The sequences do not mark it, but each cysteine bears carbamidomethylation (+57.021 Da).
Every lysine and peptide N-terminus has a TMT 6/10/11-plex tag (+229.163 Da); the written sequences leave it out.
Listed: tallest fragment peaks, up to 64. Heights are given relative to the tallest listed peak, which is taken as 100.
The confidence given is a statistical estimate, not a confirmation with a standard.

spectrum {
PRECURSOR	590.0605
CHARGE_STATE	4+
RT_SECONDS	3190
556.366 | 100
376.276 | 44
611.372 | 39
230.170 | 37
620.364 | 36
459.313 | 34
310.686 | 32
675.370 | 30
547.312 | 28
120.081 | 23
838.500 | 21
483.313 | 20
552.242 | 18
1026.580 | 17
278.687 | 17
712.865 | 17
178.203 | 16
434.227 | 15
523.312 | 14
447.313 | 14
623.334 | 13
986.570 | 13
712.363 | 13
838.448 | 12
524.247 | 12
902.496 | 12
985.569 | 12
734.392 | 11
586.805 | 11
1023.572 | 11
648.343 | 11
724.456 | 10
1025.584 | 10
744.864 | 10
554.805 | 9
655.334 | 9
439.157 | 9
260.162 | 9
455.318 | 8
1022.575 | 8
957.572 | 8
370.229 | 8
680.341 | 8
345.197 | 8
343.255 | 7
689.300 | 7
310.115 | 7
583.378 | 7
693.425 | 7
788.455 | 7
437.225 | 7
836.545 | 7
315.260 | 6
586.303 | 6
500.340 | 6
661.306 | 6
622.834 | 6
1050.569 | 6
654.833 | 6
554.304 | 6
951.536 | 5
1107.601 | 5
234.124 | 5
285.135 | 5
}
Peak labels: 376.28 = y1 +K | 523.31 = y2 +M[+15.9949] | 620.36 = y3 +P | 310.69 = y3^2 | 586.30 = y8^2 | 654.83 = y9^2 +H | 434.23 = b2 +M[+15.9949]G | 547.31 = b3 +L | 675.37 = b4 +Q | 788.46 = b5 +I | 902.50 = b6 +N | 459.31 = y2-CH4SO | 556.37 = y3-CH4SO | 278.69 = y3-CH4SO^2 | 693.43 = y4-CH4SO | 1107.60 = y8-CH4SO | 554.30 = y8-CH4SO^2 | 622.83 = y9-CH4SO^2 | 370.23 = b2-CH4SO | 483.31 = b3-CH4SO | 611.37 = b4-CH4SO | 724.46 = b5-CH4SO | 838.50 = b6-CH4SO | 985.57 = b7-CH4SO | 310.12 = HGD internal | 439.16 = HGDE internal | 120.08 = Imm-F | 230.17 = whole tag | 655.33 = y9^2 13C | 986.57 = b7-CH4SO 13C
Assignment: M[+15.9949]GLQINFHGDELHPM[+15.9949]K (confidence 99%)
Precursor error: +2.3 ppm
Share of listed intensity explained: 65%
Cleavages seen: 10 of 15
From protein: Probable imidazolonepropionase (Amdhd1, Q9DBA8)
Protein positions: 253-268
Measured neutral mass: 2356.213 Da

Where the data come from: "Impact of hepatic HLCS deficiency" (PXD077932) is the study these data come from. The origin of the sample is Mus musculus. Experimental condition: run type: fraction series; material: liver; genotype: Hlcs floxed; time: 24 h fasted; tmt mix: eGFP-injected control and iCre-injected Hlcs liver knockout; fraction: 5. Digestion protease: trypsin. MS/MS on Orbitrap Fusion Lumos, fragmentation by HCD.